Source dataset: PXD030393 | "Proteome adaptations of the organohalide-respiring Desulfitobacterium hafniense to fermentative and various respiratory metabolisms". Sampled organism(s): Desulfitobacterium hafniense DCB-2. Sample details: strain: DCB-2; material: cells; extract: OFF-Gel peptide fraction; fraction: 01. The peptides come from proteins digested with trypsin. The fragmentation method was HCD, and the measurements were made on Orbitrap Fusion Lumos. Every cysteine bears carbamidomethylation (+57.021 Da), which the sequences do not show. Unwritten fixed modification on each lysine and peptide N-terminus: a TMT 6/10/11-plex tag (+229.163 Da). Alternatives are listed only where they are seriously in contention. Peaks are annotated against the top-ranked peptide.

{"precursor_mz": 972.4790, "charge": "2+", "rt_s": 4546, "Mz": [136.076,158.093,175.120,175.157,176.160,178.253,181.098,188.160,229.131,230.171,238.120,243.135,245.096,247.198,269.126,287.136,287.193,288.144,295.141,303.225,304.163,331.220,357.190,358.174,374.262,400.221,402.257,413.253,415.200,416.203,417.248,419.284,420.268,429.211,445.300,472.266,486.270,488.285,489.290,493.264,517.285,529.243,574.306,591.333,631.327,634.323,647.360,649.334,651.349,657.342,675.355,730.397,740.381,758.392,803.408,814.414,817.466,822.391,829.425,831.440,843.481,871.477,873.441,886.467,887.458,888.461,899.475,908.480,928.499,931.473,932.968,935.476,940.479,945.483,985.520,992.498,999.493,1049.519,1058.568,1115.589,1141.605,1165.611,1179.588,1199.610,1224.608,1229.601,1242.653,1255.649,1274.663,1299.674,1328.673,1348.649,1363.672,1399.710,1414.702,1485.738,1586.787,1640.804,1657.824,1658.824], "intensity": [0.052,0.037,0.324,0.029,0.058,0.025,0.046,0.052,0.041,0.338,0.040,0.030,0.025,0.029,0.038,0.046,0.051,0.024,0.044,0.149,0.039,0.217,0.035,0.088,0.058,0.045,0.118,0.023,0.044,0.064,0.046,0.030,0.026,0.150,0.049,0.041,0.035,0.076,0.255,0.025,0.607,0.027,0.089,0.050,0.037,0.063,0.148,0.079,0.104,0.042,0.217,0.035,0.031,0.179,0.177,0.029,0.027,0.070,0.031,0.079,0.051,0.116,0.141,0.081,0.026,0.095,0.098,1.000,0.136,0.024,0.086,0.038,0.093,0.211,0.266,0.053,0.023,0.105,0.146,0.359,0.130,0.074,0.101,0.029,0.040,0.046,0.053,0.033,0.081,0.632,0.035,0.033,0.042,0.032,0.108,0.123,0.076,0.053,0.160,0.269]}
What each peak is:
175.120 y1 +R
304.163 y2 +E
417.248 y3 +L
488.285 y4 +A
651.349 y5 +Y
331.220 b1 +T
402.257 b2 +A
517.285 b3 +D
574.306 b4 +G
675.355 b5 +T
822.391 b6 +M(ox)
935.476 b7 +L
992.498 b8 +G
1049.519 b9 +G
1640.804 b14
158.093 y1-NH3
287.136 y2-NH3
400.221 y3-NH3
634.323 y5-NH3
831.440 y7-CH4SO
888.461 y8-CH4SO
945.483 y9-CH4SO
1058.568 y10-CH4SO
1363.672 y13-CH4SO
657.342 b5-H2O
758.392 b6-CH4SO
871.477 b7-CH4SO
928.499 b8-CH4SO
985.520 b9-CH4SO
1229.601 b11-CH4SO
303.225 a1
374.262 a2
489.290 a3
647.360 a5
940.479 parent-CH4SO++
136.076 imm. Y
230.171 whole tag
Peptide candidates:
1. TADGTM(ox)LGGPM(ox)YALER | 99%
Share of listed intensity explained: 46% | Bonds covered: 14 of 15 | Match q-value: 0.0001 | Species: Desulfitobacterium hafniense | Order not fixed by the main ion series: P10-M11